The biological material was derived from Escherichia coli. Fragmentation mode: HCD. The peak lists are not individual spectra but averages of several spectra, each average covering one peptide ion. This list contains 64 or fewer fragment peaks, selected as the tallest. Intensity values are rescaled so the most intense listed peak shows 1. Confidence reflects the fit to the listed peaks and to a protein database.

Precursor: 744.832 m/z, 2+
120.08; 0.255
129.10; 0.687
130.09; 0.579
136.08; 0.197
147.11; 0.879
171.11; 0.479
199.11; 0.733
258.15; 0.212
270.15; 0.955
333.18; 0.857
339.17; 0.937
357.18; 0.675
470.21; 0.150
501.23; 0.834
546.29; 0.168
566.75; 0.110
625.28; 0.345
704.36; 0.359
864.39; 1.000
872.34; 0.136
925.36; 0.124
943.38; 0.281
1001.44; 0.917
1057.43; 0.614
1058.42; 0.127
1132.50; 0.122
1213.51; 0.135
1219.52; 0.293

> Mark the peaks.
y(1)-H2O	129.10
y(1)-NH3	130.09
y(1)	147.11
a(2)	171.11
b(2)	199.11
y(2)-H2O	258.15
b(3)	270.15
y(3)	333.18
b(4)-H2O	339.17
b(4)	357.18
b(5)-H2O	470.21
y(9) 2+	501.23
y(5)	546.29
y(10) 2+	566.75
b(6)	625.28
y(7)	704.36
y(8)	864.39
b(8)	872.34
b(9)-H2O	925.36
b(9)	943.38
y(9)	1001.44
b(10)	1057.43
b(10) M+1	1058.42
y(10)	1132.50
b(12)	1213.51
y(11)	1219.52

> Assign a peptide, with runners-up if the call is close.
* [Formyl]-GIASMHC[Carbamidomethyl]SANVGEK: 99%

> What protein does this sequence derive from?
Phosphoenolpyruvate carboxykinase (ATP) (pckA, P22259), residues 227 to 240.

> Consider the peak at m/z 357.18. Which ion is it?
It is b(4) at m/z 357.18: the first 4 residues (GIAS), charge 1+.

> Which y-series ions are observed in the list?
y1, y3, y5, y7, y8, y9, y10 and y11.